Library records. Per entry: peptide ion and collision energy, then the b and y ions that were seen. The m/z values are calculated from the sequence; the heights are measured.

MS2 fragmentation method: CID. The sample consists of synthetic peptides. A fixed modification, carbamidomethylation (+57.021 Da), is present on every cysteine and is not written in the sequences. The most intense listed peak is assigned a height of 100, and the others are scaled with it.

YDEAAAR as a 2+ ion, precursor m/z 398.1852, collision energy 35
175.119[5] "y1+"
246.156[13] "y2+"
259.140[1] "y5++"
279.098[73] "b2+"
316.654[3] "y6++"
317.193[28] "y3+"
388.230[46] "y4+"
408.140[11] "b3+"
479.177[15] "b4+"
517.273[100] "y5+"
550.214[5] "b5+"
621.251[2] "b6+"
632.300[19] "y6+"

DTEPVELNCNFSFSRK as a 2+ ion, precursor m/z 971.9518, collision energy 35
303.214[1] "y2+"
346.124[1] "b3+"
390.246[3] "y3+"
443.177[1] "b4+"
523.248[1] "y8++"
537.314[3] "y4+"
542.246[1] "b5+"
580.269[1] "y9++"
624.346[7] "y5+"
636.811[2] "y10++"
671.288[4] "b6+"
701.333[7] "y11++"
750.867[1] "y12++"
771.415[4] "y6+"
784.372[2] "b7+"
799.393[100] "y13++"
863.914[7] "y14++"
885.458[6] "y7+"
898.415[3] "b8+"
898.899[3] "b15++"
914.438[60] "y15++"
1045.488[9] "y8+"
1058.446[1] "b9+"
1159.531[26] "y9+"
1172.489[1] "b10+"
1272.615[23] "y10+"
1319.557[2] "b11+"
1401.658[15] "y11+"
1406.589[1] "b12+"
1500.726[2] "y12+"
1553.658[1] "b13+"
1597.779[8] "y13+"
1640.690[1] "b14+"
1726.822[1] "y14+"
1796.791[1] "b15+"

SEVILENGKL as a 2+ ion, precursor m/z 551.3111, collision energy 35
217.082[52] "b2+"
260.197[4] "y2+"
316.150[67] "b3+"
317.218[17] "y3+"
337.198[1] "y6++"
429.234[70] "b4+"
431.261[28] "y4+"
443.274[19] "y8++"
485.764[20] "b9++"
507.795[2] "y9++"
542.318[64] "b5+"
560.304[50] "y5+"
671.361[36] "b6+"
673.388[100] "y6+"
785.404[6] "b7+"
786.472[85] "y7+"
842.425[8] "b8+"
885.540[67] "y8+"
970.520[49] "b9+"
1014.583[1] "y9+"

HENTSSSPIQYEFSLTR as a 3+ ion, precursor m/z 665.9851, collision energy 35
195.129[1] "y3++"
241.603[2] "b4++"
267.109[9] "b2+"
276.167[21] "y2+"
285.119[8] "b5++"
312.179[4] "y5++"
372.151[5] "b7++"
381.152[4] "b3+"
389.251[23] "y3+"
420.678[21] "b8++"
458.232[15] "y7++"
476.283[36] "y4+"
477.220[38] "b9++"
482.199[4] "b4+"
522.261[23] "y8++"
541.249[31] "b10++"
569.231[5] "b5+"
578.803[2] "y9++"
622.781[41] "b11++"
623.351[100] "y5+"
627.330[70] "y10++"
687.302[75] "b12++"
714.362[6] "y12++"
743.295[52] "b7+"
752.394[55] "y6+"
757.878[7] "y13++"
760.836[24] "b13++"
804.352[26] "b14++"
808.402[9] "y14++"
840.348[35] "b8+"
860.894[28] "b15++"
865.423[2] "y15++"
911.418[19] "b16++"
915.457[52] "y7+"
929.945[2] "y16++"
953.432[25] "b9+"
1043.516[22] "y8+"
1081.491[13] "b10+"
1156.600[4] "y9+"
1244.554[1] "b11+"
1253.652[1] "y10+"
1373.597[1] "b12+"

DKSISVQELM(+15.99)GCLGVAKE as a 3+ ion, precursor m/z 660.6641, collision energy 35
244.129[2] "b2+"
252.145[1] "y5++"
266.142[1] "b5++"
276.155[14] "y2+"
331.161[1] "b3+"
347.193[28] "y3+"
379.706[2] "b7++"
417.213[4] "y8++"
444.227[12] "b8++"
444.245[12] "b4+"
446.261[6] "y4+"
490.731[8] "y9++"
500.769[6] "b9++"
503.282[18] "y5+"
531.277[10] "b5+"
547.273[14] "y10++"
574.287[22] "b10++"
602.798[13] "b11++"
611.794[77] "y11++"
616.366[21] "y6+"
630.346[28] "b6+"
675.823[14] "y12++"
682.813[6] "b12++"
725.357[9] "y13++"
739.355[15] "b13++"
758.404[11] "b7+"
767.866[10] "b14++"
768.873[22] "y14++"
776.397[8] "y7+"
817.400[58] "b15++"
825.415[12] "y15++"
833.419[23] "y8+"
852.918[67] "b16++"
868.932[10] "y16++"
887.447[9] "b8+"
916.966[100] "b17++"
980.454[15] "y9+"
1000.531[5] "b9+"
1093.538[3] "y10+"
1147.566[2] "b10+"
1204.588[1] "b11+"
1222.581[2] "y11+"
1350.639[1] "y12+"
1364.618[1] "b12+"
1449.708[1] "y13+"
1477.703[1] "b13+"
1534.724[1] "b14+"
1633.792[1] "b15+"
1704.829[1] "b16+"

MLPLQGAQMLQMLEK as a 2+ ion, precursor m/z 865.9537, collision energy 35
245.132[1] "b2+"
276.155[1] "y2+"
342.185[1] "b3+"
389.239[1] "y3+"
455.269[1] "b4+"
520.280[3] "y4+"
546.283[1] "y9++"
583.327[2] "b5+"
638.823[1] "y11++"
640.349[1] "b6+"
648.339[4] "y5+"
695.365[1] "y12++"
711.386[1] "b7+"
743.891[100] "y13++"
761.423[3] "y6+"
839.444[2] "b8+"
892.463[3] "y7+"
970.485[2] "b9+"
1020.522[4] "y8+"
1083.569[3] "b10+"
1091.559[2] "y9+"
1148.580[12] "y10+"
1211.628[3] "b11+"
1276.639[4] "y11+"
1342.668[1] "b12+"
1389.723[1] "y12+"
1455.752[2] "b13+"
1486.776[2] "y13+"
1584.795[1] "b14+"

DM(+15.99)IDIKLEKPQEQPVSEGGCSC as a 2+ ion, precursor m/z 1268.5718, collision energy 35
376.154[1] "b3+"
426.111[2] "y3+"
483.133[4] "y4+"
491.181[10] "b4+"
540.154[13] "y5+"
604.265[7] "b5+"
664.350[1] "b11++"
669.197[7] "y6+"
732.360[2] "b6+"
756.229[26] "y7+"
781.832[8] "y14++"
841.427[1] "b14++"
845.444[10] "b7+"
846.354[4] "y15++"
855.297[2] "y8+"
890.961[1] "b15++"
902.896[1] "y16++"
934.477[7] "b16++"
952.350[75] "y9+"
966.943[10] "y17++"
974.486[19] "b8+"
998.998[5] "b17++"
1023.485[100] "y18++"
1027.509[2] "b18++"
1056.020[2] "b19++"
1080.408[15] "y10+"
1102.581[21] "b9+"
1136.035[3] "b20++"
1137.541[7] "y20++"
1179.551[22] "b21++"
1199.634[1] "b10+"
1209.451[6] "y11+"
1327.693[3] "b11+"
1337.510[1] "y12+"
1434.562[65] "y13+"
1456.735[10] "b12+"
1562.657[27] "y14+"
1584.794[30] "b13+"
1681.847[1] "b14+"
1691.700[10] "y15+"
1780.915[15] "b15+"
1804.784[18] "y16+"
1867.947[3] "b16+"
1932.879[9] "y17+"
1996.990[5] "b17+"

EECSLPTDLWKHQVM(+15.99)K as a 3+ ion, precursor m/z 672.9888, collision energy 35
259.092[1] "b2+"
261.141[1] "y4++"
294.148[1] "y2+"
329.671[1] "y5++"
393.217[1] "y3+"
393.718[1] "y6++"
419.123[1] "b3+"
486.758[1] "y7++"
506.155[1] "b4+"
521.275[1] "y4+"
543.300[6] "y8++"
619.239[2] "b5+"
651.337[5] "y10++"
658.334[2] "y5+"
680.316[1] "b11++"
699.864[100] "y11++"
716.292[1] "b6+"
748.846[1] "b12++"
756.406[13] "y12++"
786.429[1] "y6+"
799.922[24] "y13++"
817.340[1] "b7+"
862.409[1] "b14++"
879.937[10] "y14++"
932.367[1] "b8+"
935.927[1] "b15++"
944.458[1] "y15++"
972.508[1] "y7+"
1045.451[1] "b9+"
1085.592[1] "y8+"
1200.619[1] "y9+"
1359.625[1] "b11+"

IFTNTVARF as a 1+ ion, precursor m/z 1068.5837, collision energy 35
322.187[1] "y2+"
362.207[2] "b3+"
393.224[5] "y3+"
476.250[2] "b4+"
492.293[8] "y4+"
577.298[6] "b5+"
593.341[9] "y5+"
676.366[8] "b6+"
707.383[10] "y6+"
747.404[4] "b7+"
808.431[11] "y7+"
903.505[100] "b8+"
955.500[5] "y8+"